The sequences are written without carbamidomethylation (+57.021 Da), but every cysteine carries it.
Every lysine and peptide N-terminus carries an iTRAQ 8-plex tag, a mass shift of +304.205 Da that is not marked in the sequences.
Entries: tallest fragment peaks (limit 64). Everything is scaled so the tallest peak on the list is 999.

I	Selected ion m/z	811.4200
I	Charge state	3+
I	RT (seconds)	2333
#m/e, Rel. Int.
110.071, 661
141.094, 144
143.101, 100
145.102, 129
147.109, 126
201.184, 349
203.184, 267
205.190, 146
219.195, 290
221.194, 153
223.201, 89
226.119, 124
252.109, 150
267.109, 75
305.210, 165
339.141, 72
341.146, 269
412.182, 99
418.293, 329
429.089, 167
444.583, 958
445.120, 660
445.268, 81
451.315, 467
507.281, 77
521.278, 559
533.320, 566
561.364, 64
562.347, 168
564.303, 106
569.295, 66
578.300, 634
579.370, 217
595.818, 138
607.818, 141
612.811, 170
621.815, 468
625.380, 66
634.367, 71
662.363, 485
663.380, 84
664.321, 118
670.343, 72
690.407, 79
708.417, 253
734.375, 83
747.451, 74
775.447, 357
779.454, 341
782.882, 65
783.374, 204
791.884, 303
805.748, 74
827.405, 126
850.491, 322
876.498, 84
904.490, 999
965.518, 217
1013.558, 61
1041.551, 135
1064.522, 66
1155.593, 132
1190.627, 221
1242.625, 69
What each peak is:
m/z 451.315: y1
m/z 579.370: y2
m/z 708.417: y3
m/z 779.454: y4
m/z 850.491: y5
m/z 965.518: y6
m/z 1190.627: y8
m/z 595.818: y8 2+
m/z 418.293: b1
m/z 533.320: b2
m/z 662.363: b3
m/z 775.447: b4
m/z 904.490: b5
m/z 1041.551: b6
m/z 521.278: b6 2+
m/z 1155.593: b7
m/z 578.300: b7 2+
m/z 1242.625: b8
m/z 621.815: b8 2+
m/z 670.343: b9 2+
m/z 734.375: b10 2+
m/z 791.884: b11 2+
m/z 827.405: b12 2+
m/z 561.364: y2-H2O
m/z 562.347: y2-NH3
m/z 690.407: y3-H2O
m/z 569.295: b7-H2O 2+
m/z 612.811: b8-H2O 2+
m/z 782.882: b11-H2O 2+
m/z 783.374: b11-NH3 2+
m/z 634.367: a3
m/z 747.451: a4
m/z 876.498: a5
m/z 1013.558: a6
m/z 805.748: p-NH3 3+
m/z 226.119: PQ internal
m/z 252.109: HN internal
m/z 267.109: EH internal
m/z 339.141: HNS internal
m/z 341.146: PQD internal
m/z 412.182: PQDA internal
m/z 110.071: imm(H)
m/z 305.210: whole tag
Proposed sequence: IDEIEHNSPQDAAEQK
Probability: 99%
Modified residues: only the fixed ones | Molecular formula: C89[13C]14H166N28[15N]2O37 | Bonds covered: 15 of 15 | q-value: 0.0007 | Observed mass: 2431.238 Da | Order taken from the database: none

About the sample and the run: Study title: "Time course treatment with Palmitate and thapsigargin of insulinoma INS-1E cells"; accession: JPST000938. The sample comes from Rattus rattus. Sample conditions: material: INS-1E insulinoma cells; strain: INS-1E. Proteolytic enzyme: trypsin. Fragmentation was carried out by HCD, with LTQ Orbitrap Velos as the instrument.